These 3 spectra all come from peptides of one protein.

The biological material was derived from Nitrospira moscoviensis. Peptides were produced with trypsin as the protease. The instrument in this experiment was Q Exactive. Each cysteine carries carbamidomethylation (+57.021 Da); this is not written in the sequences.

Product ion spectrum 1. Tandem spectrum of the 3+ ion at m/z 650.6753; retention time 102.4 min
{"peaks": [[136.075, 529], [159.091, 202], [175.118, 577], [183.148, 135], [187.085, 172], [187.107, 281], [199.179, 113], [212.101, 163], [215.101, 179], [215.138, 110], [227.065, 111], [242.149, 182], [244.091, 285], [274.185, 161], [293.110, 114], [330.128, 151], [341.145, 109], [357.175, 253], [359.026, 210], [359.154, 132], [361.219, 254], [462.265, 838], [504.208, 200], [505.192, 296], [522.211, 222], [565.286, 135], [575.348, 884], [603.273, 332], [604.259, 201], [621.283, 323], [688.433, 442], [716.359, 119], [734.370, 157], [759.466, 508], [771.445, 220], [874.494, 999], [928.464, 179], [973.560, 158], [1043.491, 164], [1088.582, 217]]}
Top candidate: QTEYVLQDVDALLTSVR, 99%
Identified fragments: 175.118 is y1, 274.185 is y2, 361.219 is y3, 462.265 is y4, 575.348 is y5, 688.433 is y6, 759.466 is y7, 874.494 is y8, 973.560 is y9, 1088.582 is y10, 359.154 is b3, 522.211 is b4, 621.283 is b5, 734.370 is b6, 212.101 is b2-H2O, 341.145 is b3-H2O, 504.208 is b4-H2O, 505.192 is b4-NH3, 603.273 is b5-H2O, 604.259 is b5-NH3, 716.359 is b6-H2O, 187.107 is int. SV, 215.101 is int. DV, 215.138 is int. LT, 242.149 is int. LQ, 244.091 is int. QD, 293.110 is int. EY, 330.128 is int. DVD, 357.175 is int. LQD, 136.075 is imm Y

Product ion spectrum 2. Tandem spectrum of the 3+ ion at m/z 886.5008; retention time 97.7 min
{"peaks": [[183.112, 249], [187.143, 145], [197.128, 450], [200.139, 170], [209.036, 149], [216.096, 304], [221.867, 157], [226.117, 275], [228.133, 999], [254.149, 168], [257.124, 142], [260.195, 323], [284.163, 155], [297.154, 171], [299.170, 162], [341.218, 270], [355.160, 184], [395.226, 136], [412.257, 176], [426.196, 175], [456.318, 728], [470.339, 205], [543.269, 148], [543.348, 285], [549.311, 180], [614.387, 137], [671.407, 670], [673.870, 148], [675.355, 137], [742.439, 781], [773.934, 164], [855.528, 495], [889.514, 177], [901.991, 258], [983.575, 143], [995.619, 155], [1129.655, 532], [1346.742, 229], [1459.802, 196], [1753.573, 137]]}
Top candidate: LNLALNLHLSQELSQQLAGASPVIK, 99%
Identified fragments: 260.195 is y2, 456.318 is y4, 543.348 is y5, 614.387 is y6, 671.407 is y7, 742.439 is y8, 855.528 is y9, 983.575 is y10, 228.133 is b2, 341.218 is b3, 412.257 is b4, 889.514 is b8, 1346.742 is b12, 673.870 is b12^2, 1459.802 is b13, 773.934 is b14^2, 901.991 is b16^2, 395.226 is b4-NH3, 200.139 is a2, 197.128 is int. PV, 216.096 is int. SQ, 257.124 is int. QQ, 299.170 is int. NLA

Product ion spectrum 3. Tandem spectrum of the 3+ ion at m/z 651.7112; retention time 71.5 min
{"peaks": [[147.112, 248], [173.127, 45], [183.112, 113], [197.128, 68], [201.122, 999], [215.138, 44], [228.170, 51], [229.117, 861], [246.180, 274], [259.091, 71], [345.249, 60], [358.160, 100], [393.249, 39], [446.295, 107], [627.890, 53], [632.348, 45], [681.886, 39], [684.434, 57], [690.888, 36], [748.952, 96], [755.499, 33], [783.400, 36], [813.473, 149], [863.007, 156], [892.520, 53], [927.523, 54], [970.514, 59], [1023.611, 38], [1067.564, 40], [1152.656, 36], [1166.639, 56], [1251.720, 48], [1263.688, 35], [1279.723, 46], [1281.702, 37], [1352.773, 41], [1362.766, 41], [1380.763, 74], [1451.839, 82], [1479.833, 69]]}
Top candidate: VEVEEITLREPVITVVK, 99%
Identified fragments: 147.112 is y1, 246.180 is y2, 345.249 is y3, 173.127 is y3^2, 446.295 is y4, 755.499 is y7, 627.890 is y11^2, 684.434 is y12^2, 748.952 is y13^2, 813.473 is y14^2, 863.007 is y15^2, 927.523 is y16^2, 229.117 is b2, 228.170 is y2-H2O, 215.138 is y4-NH3^2, 1023.611 is y9-NH3, 201.122 is a2, 197.128 is int. PV, 259.091 is int. EE, 358.160 is int. EVE

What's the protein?
AsmA domain-containing protein (NITMOv2_0201, A0A0K2G6P0).

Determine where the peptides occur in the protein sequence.
VEVEEITLREPVITVVK (99-115), QTEYVLQDVDALLTSVR (177-193), LNLALNLHLSQELSQQLAGASPVIK (452-476).

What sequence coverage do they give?
Of the 549 residues in the protein, the peptides cover 59, or 11%.